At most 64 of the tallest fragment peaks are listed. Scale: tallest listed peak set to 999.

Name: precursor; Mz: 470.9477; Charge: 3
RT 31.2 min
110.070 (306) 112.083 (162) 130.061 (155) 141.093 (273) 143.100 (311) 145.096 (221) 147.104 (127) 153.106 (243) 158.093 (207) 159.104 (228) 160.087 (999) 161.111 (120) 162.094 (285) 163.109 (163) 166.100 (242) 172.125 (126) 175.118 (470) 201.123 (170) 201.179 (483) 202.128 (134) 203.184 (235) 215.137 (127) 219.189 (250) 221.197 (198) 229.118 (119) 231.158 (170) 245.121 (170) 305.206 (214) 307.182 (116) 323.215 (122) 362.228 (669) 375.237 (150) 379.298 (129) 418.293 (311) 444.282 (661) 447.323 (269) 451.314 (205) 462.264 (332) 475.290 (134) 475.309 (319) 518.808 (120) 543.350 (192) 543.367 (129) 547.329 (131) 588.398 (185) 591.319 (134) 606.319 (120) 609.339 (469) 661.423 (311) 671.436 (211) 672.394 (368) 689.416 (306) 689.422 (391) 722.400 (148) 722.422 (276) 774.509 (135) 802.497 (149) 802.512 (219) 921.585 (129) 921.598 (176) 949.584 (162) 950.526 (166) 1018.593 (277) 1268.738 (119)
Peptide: (itraq8)-RVELFSLSR (secure)
Modified residues: an iTRAQ 8-plex tag on the N-terminus | Molecular formula: C56[13C]7H107N18[15N]O17 | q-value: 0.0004 | Measured neutral mass: 1409.821 Da
Fragment matches: [(158.093, "y1-NH3"), (175.118, "y1"), (231.158, "b1²⁺"), (245.121, "y2-NH3"), (375.237, "y3"), (462.264, "y4"), (475.290, "b5²⁺"), (518.808, "b6²⁺"), (543.350, "b2-NH3"), (591.319, "y5-H2O"), (609.339, "y5"), (661.423, "a3"), (672.394, "b3-NH3"), (689.422, "b3"), (722.422, "y6"), (774.509, "a4"), (802.512, "b4"), (921.585, "a5"), (949.584, "b5"), (950.526, "y8"), (1018.593, "b6-H2O")]

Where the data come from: The sample originates from Mus musculus. The sample: material: cultured fibroblast cells; time: 24 h treatment; medium: DMEM with 10% fetal bovine serum; mixed in run: normal NIH-3T3 and Ras-transformed NIH-3T3 cells treated with vehicle (DMSO), geldanamycin, PU-H71 or pochoxime A. Protease: trypsin. Acquisition was done on TripleTOF 5600.